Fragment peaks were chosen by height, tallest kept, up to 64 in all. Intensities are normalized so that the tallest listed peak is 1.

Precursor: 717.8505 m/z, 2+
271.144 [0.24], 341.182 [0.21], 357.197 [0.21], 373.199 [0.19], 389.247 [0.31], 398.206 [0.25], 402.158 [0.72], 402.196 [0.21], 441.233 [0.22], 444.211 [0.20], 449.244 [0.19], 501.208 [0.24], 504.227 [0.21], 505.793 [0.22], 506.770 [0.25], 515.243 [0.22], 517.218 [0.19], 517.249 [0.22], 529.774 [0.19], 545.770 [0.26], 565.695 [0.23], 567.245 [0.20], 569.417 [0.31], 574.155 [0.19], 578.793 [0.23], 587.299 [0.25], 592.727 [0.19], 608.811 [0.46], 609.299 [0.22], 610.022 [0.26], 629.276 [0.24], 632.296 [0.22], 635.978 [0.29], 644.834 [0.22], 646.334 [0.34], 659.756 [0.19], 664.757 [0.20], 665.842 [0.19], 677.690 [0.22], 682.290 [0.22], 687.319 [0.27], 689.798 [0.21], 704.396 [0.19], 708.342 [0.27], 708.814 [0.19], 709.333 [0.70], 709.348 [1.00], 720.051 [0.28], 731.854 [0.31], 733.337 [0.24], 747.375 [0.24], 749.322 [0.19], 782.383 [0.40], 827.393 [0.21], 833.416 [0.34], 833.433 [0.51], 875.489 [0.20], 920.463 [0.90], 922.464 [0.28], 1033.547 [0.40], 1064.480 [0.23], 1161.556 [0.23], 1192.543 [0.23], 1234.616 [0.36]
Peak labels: y3 389.247 | b4 402.158 | int. ESNL 444.211 | b5 515.243 | y11-H2O^2 608.811 | y11-NH3^2 609.299 | precursor-NH3^2 709.333 | y7 833.433 | y8 920.463 | y9 1033.547 | y11 1234.616
Best candidate: AESNLSDSEIIEK (confidence 0.90)
Modified residues: none | Chemical formula: C59H99N15O26 | Theoretical neutral mass: 1433.6886 Da | Intensity explained: 28% | Bonds covered: 5 of 12 | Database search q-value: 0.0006 | Protein match: Coenzyme A biosynthesis bifunctional protein CoaBC (coaBC, A0ABY6HPT9) | Measured neutral mass: 1433.686 Da | Residues the ladder does not order: A1-E2, S3-N4, D7-I10, I11-K13

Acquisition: Derived from Candidatus Lokiarchaeum ossiferum. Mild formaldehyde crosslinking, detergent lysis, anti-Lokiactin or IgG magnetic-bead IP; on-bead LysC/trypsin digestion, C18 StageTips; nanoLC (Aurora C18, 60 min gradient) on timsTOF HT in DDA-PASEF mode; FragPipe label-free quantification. Experimental condition: material: formaldehyde-crosslinked cell lysate; treatment: anti-Lokiactin antibody pull-down; extract: immunoprecipitation, on-bead digest. The enzyme used for digestion was trypsin. Analysis was carried out on timsTOF HT.